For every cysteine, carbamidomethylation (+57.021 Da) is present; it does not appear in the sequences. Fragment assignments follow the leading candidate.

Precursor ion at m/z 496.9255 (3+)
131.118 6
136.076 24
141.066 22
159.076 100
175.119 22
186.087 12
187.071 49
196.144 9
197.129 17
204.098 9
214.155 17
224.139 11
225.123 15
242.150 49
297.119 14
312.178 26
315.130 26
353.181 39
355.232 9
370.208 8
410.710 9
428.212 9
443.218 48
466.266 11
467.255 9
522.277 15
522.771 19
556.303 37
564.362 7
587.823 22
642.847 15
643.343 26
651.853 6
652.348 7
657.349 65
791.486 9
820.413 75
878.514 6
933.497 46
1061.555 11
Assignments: 175.119 y1, 312.178 y2, 443.218 y3, 556.303 y4, 657.349 y5, 820.413 y6, 410.710 y6^2+, 933.497 y7, 467.255 y7^2+, 1061.555 y8, 587.823 y9^2+, 651.853 y10^2+, 187.071 b2, 315.130 b3, 428.212 b4, 522.277 y8-H2O^2+, 522.771 y8-NH3^2+, 642.847 y10-H2O^2+, 643.343 y10-NH3^2+, 297.119 b3-H2O, 159.076 a2, 214.155 internal-QL-CO, 242.150 internal-QL, 355.232 internal-LQI, 370.208 internal-QLQ, 136.076 immonium Y
Top candidate: DAQLQIYTLMHR
Certainty: 0.99
Mods: none; Molecular formula: C65H105N19O19S; Error: -0.5 ppm; Matched intensity: 81%; Stretches of unproven order: D1-A2

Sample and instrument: The sample originates from Homo sapiens. For these spectra the fragmentation method was HCD.